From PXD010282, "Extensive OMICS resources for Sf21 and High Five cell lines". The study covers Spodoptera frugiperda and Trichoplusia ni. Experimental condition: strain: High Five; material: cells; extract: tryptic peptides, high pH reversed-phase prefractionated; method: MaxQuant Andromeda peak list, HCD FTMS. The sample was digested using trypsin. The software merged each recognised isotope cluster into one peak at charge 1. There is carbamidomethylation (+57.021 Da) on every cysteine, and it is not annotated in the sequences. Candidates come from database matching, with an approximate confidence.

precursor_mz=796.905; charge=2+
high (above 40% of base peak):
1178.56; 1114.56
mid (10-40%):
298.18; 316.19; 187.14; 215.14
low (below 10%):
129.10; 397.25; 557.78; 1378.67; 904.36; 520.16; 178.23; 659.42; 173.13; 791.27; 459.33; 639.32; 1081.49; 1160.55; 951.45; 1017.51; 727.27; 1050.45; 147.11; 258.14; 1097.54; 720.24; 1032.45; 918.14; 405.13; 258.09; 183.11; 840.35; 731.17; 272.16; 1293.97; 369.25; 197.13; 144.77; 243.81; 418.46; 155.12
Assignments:
y1 +K 147.11
y4 +ALK 459.33
y6 +AE 659.42
y9 +CM[Oxidation]D 1081.49
y10 +P 1178.56
y11 2+ +V 639.32
y12 +T 1378.67
b2 +TL 215.14
b3 +T 316.19
y1-H2O 129.10
y10-CH4SO 1114.56
y10-H2O 1160.55
b2-H2O 197.13
b3-H2O 298.18
b4-H2O 397.25
a2 187.14
int. PC 258.09
int. PCM[Oxidation] 405.13
int. PCM[Oxidation]D 520.16
int. PCM[Oxidation]DAE 720.24
ID: TLTVPCM[Oxidation]DAEALKK
Assignment confidence: secure
Modifications: oxidation on M7 | Calculated mass: 1591.7950 Da | Intensity explained: 84% | Bond coverage: 7 of 13 | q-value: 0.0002 | Species: Trichoplusia ni | Order taken from the database: T1-L2, C6-D8, A9-E10, A11-K13